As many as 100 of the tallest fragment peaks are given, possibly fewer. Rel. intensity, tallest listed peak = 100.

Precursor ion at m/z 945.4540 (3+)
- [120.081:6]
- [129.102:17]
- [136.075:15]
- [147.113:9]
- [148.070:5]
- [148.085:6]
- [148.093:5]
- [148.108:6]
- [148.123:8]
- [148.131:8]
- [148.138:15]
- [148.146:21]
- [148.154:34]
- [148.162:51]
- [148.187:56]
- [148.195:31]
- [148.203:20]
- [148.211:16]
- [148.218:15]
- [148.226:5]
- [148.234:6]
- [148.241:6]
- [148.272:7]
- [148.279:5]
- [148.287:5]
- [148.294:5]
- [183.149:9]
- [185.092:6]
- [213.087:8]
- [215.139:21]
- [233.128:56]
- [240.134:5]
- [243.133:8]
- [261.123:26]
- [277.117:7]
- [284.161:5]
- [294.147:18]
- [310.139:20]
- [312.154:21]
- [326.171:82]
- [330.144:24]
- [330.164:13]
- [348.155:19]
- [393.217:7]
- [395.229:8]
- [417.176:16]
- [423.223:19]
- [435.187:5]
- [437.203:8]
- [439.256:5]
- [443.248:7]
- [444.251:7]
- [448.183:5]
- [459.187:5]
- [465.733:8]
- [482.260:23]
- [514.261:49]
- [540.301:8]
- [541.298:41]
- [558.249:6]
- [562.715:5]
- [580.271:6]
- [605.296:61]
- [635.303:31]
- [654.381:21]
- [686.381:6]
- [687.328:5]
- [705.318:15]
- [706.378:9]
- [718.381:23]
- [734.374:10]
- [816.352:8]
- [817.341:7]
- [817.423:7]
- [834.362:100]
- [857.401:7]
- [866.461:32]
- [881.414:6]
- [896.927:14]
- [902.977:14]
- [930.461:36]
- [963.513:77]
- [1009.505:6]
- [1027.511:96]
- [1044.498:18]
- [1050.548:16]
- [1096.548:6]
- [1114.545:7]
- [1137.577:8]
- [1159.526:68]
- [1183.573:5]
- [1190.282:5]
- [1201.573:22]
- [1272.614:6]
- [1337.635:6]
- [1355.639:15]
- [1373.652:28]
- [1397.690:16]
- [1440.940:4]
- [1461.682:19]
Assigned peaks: 147.113 [y1], 294.147 [y2], 393.217 [y3], 605.296 [y5], 718.381 [y6], 930.461 [y8], 465.733 [y8(2+)], 1027.511 [y9], 514.261 [y9(2+)], 1114.545 [y10], 1201.573 [y11], 1461.682 [y13], 558.249 [b5], 705.318 [b6], 834.362 [b7], 1044.498 [b9], 1159.526 [b10], 580.271 [b10(2+)], 1272.614 [b11], 1373.652 [b12], 687.328 [b12(2+)], 129.102 [y1-18], 277.117 [y2-17], 541.298 [y5-64], 654.381 [y6-64], 866.461 [y8-64], 963.513 [y9-64], 1009.505 [y9-18], 482.260 [y9-64(2+)], 1050.548 [y10-64], 1096.548 [y10-18], 1137.577 [y11-64], 1183.573 [y11-18], 1397.690 [y13-64], 240.134 [b2-18], 816.352 [b7-18], 817.341 [b7-17], 1355.639 [b12-18], 310.139 [int(PPD)], 312.154 [int(PDV)], 326.171 [int(PLD)], 330.144 [int(PYS-18)], 330.164 [int(DLT)], 348.155 [int(PYS)], 423.223 [int(PPDL)], 435.187 [int(PYSS)], 439.256 [int(PLDL)], 443.248 [int(LDLT)], 448.183 [int(NGEF)], 459.187 [int(PDVM(ox))], 540.301 [int(PLDLT)], 635.303 [int(PPDLPD)], 120.081 [immonium F], 136.075 [immonium Y]
Interpretation: KENGEFEPLDLTPYSSPPDLPDVM(ox)K - 99%
Modifications: oxidation on M24; Monoisotopic mass: 2833.3368 Da; Precursor error: +1.2 ppm; Bond coverage: 16 of 24; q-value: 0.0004; Observed mass: 2833.340 Da

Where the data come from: Digest: trypsin. What were the spectra measured on? Orbitrap Fusion.